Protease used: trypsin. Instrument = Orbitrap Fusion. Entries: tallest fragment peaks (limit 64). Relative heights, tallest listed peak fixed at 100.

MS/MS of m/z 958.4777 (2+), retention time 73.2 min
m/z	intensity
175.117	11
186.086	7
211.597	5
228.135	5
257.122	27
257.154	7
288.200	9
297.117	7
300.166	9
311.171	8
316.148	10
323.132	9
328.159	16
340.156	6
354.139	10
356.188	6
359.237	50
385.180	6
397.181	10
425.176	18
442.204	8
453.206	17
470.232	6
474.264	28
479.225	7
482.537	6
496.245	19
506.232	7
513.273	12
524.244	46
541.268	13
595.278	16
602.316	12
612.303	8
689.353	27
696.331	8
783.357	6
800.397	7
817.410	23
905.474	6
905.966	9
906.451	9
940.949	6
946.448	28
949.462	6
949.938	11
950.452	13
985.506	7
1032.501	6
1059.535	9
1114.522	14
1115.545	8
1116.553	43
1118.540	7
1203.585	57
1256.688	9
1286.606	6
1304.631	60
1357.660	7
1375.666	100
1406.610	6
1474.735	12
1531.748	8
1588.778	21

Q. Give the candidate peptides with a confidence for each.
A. AANAGGVATSGLEQSQN(deam)ALR, very strong

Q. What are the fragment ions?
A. 1375.666 = y13+, 1304.631 = y12+, 1203.585 = y11+, 359.237 = y3+, 524.244 = b7-NH3+, 1116.553 = y10+, 946.448 = y8+, 474.264 = y4+, 257.122 = b3+, 689.353 = y6+, 817.410 = y7+, 1588.778 = y16+, 425.176 = b6-NH3+, 595.278 = b8-NH3+, 328.159 = b4+, 541.268 = b7+, 602.316 = y5+, 1474.735 = y14+, 513.273 = a7+, 175.117 = y1+, 1059.535 = y9+, 300.166 = a4+, 288.200 = y2+, 696.331 = b9-NH3+, 612.303 = b8+, 1531.748 = y15+, 442.204 = b6+, 1357.660 = y13-H2O+, 186.086 = internal AN, 385.180 = b5+, 783.357 = b10-NH3+, 949.462 = p-H2O++

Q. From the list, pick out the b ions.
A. b3, b4, b5, b6, b7 and b8.

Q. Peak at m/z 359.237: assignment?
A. The m/z 359.237 peak is y3+, meaning the last 3 residues (ALR), charge 1+.

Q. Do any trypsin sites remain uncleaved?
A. No missed cleavages.